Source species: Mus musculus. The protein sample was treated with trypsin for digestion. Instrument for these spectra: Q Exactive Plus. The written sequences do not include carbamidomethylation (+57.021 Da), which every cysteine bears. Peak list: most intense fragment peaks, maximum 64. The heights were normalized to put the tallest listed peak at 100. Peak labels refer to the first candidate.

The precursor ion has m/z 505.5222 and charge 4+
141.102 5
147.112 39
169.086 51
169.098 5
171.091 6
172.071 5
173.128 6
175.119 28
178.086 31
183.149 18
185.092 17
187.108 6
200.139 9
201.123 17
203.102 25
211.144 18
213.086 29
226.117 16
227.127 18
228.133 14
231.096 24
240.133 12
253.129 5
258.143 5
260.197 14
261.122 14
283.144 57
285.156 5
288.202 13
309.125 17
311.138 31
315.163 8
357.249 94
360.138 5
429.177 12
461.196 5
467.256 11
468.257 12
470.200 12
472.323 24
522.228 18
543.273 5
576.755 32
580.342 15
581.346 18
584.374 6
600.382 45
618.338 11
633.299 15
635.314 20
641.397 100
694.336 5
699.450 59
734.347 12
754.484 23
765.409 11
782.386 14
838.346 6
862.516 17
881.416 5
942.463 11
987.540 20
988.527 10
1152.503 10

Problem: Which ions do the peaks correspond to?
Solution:
* 147.112 = y1
* 203.102 = a2
* 213.086 = b2-H2O
* 231.096 = b2
* 260.197 = y2
* 285.156 = int LGN
* 315.163 = int TVN
* 357.249 = y3
* 360.138 = b3
* 461.196 = b8-H2O^2
* 470.200 = b8^2
* 576.755 = b10^2
* 584.374 = y5
* 633.299 = b11^2
* 641.397 = y6
* 754.484 = y7
* 838.346 = b7
* 1152.503 = b10

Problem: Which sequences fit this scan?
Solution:
1. TEEFHGHTVNLLGNLPLK: very high

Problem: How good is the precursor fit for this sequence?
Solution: theoretical_mz=505.5219; error=+0.6 ppm.

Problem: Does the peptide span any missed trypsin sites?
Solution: Count: 0.

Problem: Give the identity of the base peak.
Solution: It is y6 at m/z 641.397: the last 6 residues (GNLPLK), charge 1+.

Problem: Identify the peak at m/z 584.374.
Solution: m/z: 584.374 | Ion: y5 | Description: the last 5 residues (NLPLK), charge 1+